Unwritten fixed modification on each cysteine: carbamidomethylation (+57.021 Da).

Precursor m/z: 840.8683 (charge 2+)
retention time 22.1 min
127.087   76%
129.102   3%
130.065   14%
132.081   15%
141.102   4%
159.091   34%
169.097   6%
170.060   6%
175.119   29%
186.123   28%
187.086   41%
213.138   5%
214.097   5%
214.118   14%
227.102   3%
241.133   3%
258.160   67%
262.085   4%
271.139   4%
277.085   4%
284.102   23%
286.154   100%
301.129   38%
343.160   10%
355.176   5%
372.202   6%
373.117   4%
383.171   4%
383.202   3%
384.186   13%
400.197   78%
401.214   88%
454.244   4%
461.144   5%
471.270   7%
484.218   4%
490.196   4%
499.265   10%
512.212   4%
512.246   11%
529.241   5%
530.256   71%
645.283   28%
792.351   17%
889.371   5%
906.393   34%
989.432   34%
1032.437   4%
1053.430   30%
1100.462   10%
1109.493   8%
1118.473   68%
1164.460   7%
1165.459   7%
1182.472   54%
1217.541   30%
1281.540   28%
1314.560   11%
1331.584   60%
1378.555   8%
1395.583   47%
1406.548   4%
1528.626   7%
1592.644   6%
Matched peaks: 175.119 is y1 | 401.214 is y3 | 530.256 is y4 | 645.283 is y5 | 792.351 is y6 | 906.393 is y7 | 1053.430 is y8 | 1182.472 is y9 | 1281.540 is y10 | 1395.583 is y11 | 286.154 is b2 | 400.197 is b3 | 499.265 is b4 | 383.202 is y3-18 | 384.186 is y3-17 | 512.246 is y4-18 | 989.432 is y8-64 | 1118.473 is y9-64 | 1164.460 is y9-18 | 1217.541 is y10-64 | 1331.584 is y11-64 | 1378.555 is y11-17 | 383.171 is b3-17 | 258.160 is a2 | 372.202 is a3 | 471.270 is a4 | 186.123 is internal-NV-28 | 214.118 is internal-NV | 227.102 is internal-EP | 262.085 is internal-M[+15.9949]N | 277.085 is internal-EM[+15.9949] | 301.129 is internal-WN | 343.160 is internal-NVE | 490.196 is internal-NVEM[+15.9949] | 529.241 is internal-WNVE | 159.091 is immonium W | 1165.459 is y9-18 isotope
Likeliest peptide: VWNVEM[+15.9949]NFDEPER - confident, 99%
Modifications: oxidation on M6
Molecular formula: C73H105N19O25S
Monoisotopic mass: 1679.7250 Da
Intensity explained: 79%
Backbone bonds with an ion: 10 of 12
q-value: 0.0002
Organism: Acetivibrio thermocellus
Neutral mass: 1679.722 Da
Stretches of unproven order: V1-W2, P11-E12

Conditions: Experimental condition: organism: SEM1b microbial consortium (Ruminiclostridium thermocellum, Coprothermobacter proteolyticus, Methanothermobacter thermautotrophicus and others); material: cells from culture; medium: spruce cellulose medium; time: 18 h. The protease here was trypsin. Spectra were acquired by HCD fragmentation; the instrument was Q Exactive.